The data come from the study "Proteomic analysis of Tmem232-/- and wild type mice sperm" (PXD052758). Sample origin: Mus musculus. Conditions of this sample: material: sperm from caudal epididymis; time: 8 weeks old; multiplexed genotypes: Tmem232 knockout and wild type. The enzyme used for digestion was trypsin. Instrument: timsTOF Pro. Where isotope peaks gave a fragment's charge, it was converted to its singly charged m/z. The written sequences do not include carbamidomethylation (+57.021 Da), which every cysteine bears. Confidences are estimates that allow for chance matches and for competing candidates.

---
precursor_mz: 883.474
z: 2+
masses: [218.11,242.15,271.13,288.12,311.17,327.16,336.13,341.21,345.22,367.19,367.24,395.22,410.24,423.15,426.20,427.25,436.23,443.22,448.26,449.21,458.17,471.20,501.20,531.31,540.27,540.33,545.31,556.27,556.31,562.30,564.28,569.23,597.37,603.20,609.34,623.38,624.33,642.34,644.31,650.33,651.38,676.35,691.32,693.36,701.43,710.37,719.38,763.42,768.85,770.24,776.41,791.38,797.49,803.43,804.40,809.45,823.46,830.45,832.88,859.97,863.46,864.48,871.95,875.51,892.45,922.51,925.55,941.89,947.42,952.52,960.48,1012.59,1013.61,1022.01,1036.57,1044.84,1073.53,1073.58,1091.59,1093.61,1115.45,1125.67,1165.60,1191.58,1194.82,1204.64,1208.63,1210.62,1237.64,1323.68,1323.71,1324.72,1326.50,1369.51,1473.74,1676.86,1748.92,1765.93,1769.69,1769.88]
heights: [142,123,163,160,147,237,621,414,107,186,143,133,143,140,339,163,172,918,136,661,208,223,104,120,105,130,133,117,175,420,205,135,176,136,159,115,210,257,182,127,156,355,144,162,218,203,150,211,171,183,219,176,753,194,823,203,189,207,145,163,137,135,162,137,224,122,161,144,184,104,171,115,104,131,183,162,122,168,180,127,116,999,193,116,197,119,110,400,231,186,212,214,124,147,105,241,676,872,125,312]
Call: [Gln->pyro-Glu]-QSHILNQVGIHIPQQA [0.99]
Molecular formula: C78H124N24O23 | Explained intensity: 33% | Protein: Golgi membrane protein 1 (Golm1, Q91XA2) | Species: Mus musculus | Neutral mass: 1764.933 Da
Peak annotations:
y2 +QA 218.11
y4 +PQ 443.22
y5 +I 556.31
y6 +H 693.36
y8 +GI 863.46
y11 +NQV 1204.64
b3 +[Gln->pyro-Glu]-QSH 336.13
b4 +I 449.21
b5 +L 562.30
b6 +N 676.35
b7 +Q 804.40
b9 +VG 960.48
b10 +I 1073.58
b11 +H 1210.62
b12 +I 1323.71
b15 +PQQ 1676.86
y4-NH3 426.20
b15-NH3(2+) 830.45
prec 1765.93
b12 13C 1324.72